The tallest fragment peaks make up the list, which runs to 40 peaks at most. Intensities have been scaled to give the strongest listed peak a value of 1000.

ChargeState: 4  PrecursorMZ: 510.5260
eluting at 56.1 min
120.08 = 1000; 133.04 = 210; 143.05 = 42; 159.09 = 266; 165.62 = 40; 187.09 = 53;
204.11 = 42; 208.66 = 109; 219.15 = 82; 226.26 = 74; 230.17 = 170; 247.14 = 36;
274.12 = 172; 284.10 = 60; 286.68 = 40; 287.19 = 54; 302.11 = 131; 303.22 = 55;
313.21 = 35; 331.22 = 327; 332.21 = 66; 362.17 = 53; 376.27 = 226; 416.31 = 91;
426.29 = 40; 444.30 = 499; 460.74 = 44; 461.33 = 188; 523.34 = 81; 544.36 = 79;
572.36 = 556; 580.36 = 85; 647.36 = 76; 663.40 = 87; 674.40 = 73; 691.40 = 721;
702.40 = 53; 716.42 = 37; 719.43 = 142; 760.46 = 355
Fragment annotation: y1 (376.27); y2 (523.34); y3 (580.36); y4 (663.40); y5 (760.46); y6²⁺ (460.74); b1 (331.22); b2 (444.30); b3 (572.36); b4 (719.43); b2-H2O (426.29); b4-NH3 (702.40); a1 (303.22); a2 (416.31); a3 (544.36); FV-CO internal (219.15); FV internal (247.14); DW-CO internal (274.12); DW internal (302.11); FVD internal (362.17); imm(F) (120.08); imm(C(cam)) (133.04); imm(W) (159.09); tag ion (230.17)
Top hit: [TMT6plex]-TIQFVDWC[Carbamidomethyl]PT[Dehydrated]GFK[TMT6plex]
Confidence: strong
Mods: a TMT 6/10/11-plex tag on the N-terminus, carbamidomethylation on C8, dehydration on T10 and a TMT 6/10/11-plex tag on K13
Monoisotopic mass: 2038.0752 Da
Explained intensity: 74%
Backbone bonds with an ion: 10 of 12
Measured neutral mass: 2038.075 Da
Stretches of unproven order: V5-W7

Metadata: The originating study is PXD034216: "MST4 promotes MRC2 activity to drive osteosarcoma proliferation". Sample: Homo sapiens. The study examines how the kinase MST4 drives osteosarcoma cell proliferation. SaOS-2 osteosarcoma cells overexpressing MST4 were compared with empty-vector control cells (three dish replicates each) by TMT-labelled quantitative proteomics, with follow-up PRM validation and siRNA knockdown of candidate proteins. Recorded for this sample: strain: SaOS-2; material: osteosarcoma cells; tmt mix: MST4 overexpression and empty vector control, three replicates each. Cleaved with trypsin. The measurements used Orbitrap Fusion as the mass spectrometer and HCD for fragmentation.